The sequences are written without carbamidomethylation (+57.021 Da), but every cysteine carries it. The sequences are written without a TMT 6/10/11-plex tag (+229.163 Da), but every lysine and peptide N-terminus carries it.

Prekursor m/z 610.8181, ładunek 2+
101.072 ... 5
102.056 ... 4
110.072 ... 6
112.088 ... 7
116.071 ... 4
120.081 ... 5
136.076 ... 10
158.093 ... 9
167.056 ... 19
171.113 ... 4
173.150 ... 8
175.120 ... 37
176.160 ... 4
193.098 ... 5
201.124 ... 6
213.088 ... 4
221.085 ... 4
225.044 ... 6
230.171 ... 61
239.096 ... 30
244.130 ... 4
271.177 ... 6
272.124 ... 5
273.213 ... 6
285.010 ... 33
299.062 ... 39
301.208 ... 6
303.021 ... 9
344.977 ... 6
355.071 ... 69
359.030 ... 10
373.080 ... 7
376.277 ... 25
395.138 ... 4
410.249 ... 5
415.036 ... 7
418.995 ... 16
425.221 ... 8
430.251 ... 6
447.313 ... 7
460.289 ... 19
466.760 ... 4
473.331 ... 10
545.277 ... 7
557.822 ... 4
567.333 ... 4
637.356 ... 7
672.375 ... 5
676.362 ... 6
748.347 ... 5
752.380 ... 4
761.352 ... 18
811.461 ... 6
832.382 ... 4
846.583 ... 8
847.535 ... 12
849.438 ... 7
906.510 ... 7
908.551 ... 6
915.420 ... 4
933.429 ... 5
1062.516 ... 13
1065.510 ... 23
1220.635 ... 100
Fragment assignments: 175.120 = y1, 460.289 = y4, 676.362 = y6, 301.208 = b1, 430.251 = b2, 545.277 = b3, 761.352 = b5, 832.382 = b6, 933.429 = b7, 158.093 = y1-NH3, 271.177 = y2-NH3, 915.420 = b7-H2O, 273.213 = a1, 1220.635 = p, 102.056 = immonium E, 112.088 = immonium R-NH3, 230.171 = intact tag
Peptide candidates: {"AEDTDATIR": "very strong, 99%"}
PTMs: only the fixed ones; Elemental formula: C47[13C]4H86N13[15N]O20; Theoretical neutral mass: 1219.6247 Da; Intensity explained: 38%; Backbone bonds with an ion: 7 of 8; Measured neutral mass: 1219.622 Da; Residues the ladder does not order: T4-D5

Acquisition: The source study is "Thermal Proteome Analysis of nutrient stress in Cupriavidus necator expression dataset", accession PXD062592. Sample from Cupriavidus necator H16. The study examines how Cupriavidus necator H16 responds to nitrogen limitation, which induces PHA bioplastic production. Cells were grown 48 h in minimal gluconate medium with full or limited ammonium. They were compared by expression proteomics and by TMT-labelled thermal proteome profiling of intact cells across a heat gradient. Cells lysed in urea or heated over a 30–100 °C gradient then lysed; tryptic digestion, TMT-10plex labelling for thermal profiling; nano-LC C18, 300 min gradient; Q Exactive positive mode, top-12 DDA HCD; MaxQuant search. Recorded for this sample: strain: H16; material: cells. The enzyme used for digestion was trypsin. Which instrument? Q Exactive. Processing: isotope clusters collapsed and converted to charge 1; other peaks left as measured.